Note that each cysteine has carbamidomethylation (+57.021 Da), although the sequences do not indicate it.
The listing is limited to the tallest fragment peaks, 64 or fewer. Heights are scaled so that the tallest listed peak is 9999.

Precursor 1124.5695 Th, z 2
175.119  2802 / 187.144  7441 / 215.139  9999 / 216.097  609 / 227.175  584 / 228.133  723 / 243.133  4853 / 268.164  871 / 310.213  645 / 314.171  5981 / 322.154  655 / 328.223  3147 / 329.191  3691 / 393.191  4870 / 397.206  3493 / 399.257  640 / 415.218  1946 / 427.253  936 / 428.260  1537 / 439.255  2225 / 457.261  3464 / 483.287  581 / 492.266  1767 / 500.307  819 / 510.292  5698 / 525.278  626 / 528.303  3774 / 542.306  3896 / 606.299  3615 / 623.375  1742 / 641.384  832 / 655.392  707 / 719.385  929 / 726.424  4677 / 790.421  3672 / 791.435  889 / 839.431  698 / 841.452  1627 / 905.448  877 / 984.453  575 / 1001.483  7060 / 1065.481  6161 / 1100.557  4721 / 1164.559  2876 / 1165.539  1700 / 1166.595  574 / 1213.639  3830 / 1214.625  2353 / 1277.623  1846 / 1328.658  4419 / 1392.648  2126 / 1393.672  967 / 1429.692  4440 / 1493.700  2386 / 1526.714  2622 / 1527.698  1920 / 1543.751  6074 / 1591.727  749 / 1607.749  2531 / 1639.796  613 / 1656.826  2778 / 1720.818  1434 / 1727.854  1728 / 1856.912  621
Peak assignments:
m/z 175.119: y1+
m/z 187.144: a2+
m/z 215.139: b2+
m/z 216.097: internal NT
m/z 227.175: internal IL
m/z 228.133: internal LN
m/z 243.133: internal LE
m/z 310.213: b3-H2O+
m/z 314.171: internal LEA
m/z 322.154: y2+
m/z 328.223: b3+
m/z 329.191: y3-CH4SO+
m/z 393.191: y3+
m/z 427.253: internal ILEA
m/z 428.260: y4-CH4SO+
m/z 439.255: b4-H2O+
m/z 457.261: b4+
m/z 492.266: y4+
m/z 500.307: a5+
m/z 510.292: b5-H2O+
m/z 528.303: b5+
m/z 542.306: y5-CH4SO+
m/z 606.299: y5+
m/z 623.375: b6-H2O+
m/z 641.384: b6+
m/z 655.392: y6-CH4SO+
m/z 719.385: y6+
m/z 726.424: y7-CH4SO+
m/z 790.421: y7+
m/z 791.435: y7+ isotope
m/z 841.452: y8-CH4SO+
m/z 905.448: y8+
m/z 1001.483: y9-CH4SO+
m/z 1065.481: y9+
m/z 1100.557: y10-CH4SO+
m/z 1164.559: y10+
m/z 1213.639: y11-CH4SO+
m/z 1214.625: y11-CH4SO+ isotope
m/z 1277.623: y11+
m/z 1328.658: y12-CH4SO+
m/z 1392.648: y12+
m/z 1393.672: y12+ isotope
m/z 1429.692: y13-CH4SO+
m/z 1493.700: y13+
m/z 1543.751: y14-CH4SO+
m/z 1607.749: y14+
m/z 1656.826: y15-CH4SO+
m/z 1720.818: y15+
m/z 1727.854: y16-CH4SO+
m/z 1856.912: y17-CH4SO+
Proposed sequence: TILEALNTDLVCDAINVAM[+15.9949]R
Conf.: near certain
Other possibilities: -
Mods: oxidation on M19 | Elemental formula: C94H162N26O33S2 | Calculated monoisotopic mass: 2247.1239 Da | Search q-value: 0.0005 | Observed mass: 2247.124 Da | Order taken from the database: T1-I2

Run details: For digestion, trypsin was used. The instrument was Q Exactive HF.